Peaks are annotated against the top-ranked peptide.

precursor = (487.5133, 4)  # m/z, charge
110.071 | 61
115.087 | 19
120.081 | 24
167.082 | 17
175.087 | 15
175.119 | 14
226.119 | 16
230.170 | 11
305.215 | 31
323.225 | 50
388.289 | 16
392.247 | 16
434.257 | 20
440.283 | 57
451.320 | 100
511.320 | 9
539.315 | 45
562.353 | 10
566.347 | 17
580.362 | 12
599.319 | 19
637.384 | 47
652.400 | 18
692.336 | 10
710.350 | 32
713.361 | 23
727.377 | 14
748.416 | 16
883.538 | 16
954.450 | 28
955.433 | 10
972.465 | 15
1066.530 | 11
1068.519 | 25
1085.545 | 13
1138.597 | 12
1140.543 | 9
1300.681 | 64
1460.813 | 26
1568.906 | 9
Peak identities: 451.320: y1, 580.362: y2, 637.384: y3, 727.377: b3, 972.465: b5, 1085.545: b6, 562.353: y2-18, 748.416: y4-17, 710.350: b3-17, 954.450: b5-18, 955.433: b5-17, 1068.519: b6-17, 305.215: intact tag
Proposed sequence: (+304.21)-QMYMNLPQGEK(+304.21) (prob. 99%)
Precursor mass error: -0.5 ppm
Intensity explained: 36%
Backbone bonds with an ion: 6 of 10
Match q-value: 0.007

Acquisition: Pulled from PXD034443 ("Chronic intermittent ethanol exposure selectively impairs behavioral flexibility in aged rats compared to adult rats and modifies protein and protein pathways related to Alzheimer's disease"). Sampled organism(s): Rattus norvegicus. Sample details: material: hippocampus; time: aged (70 weeks old at start); tmt mix: ethanol gavage and water gavage rats; fraction: 9. The sample was digested using trypsin. Instrument = Q Exactive HF.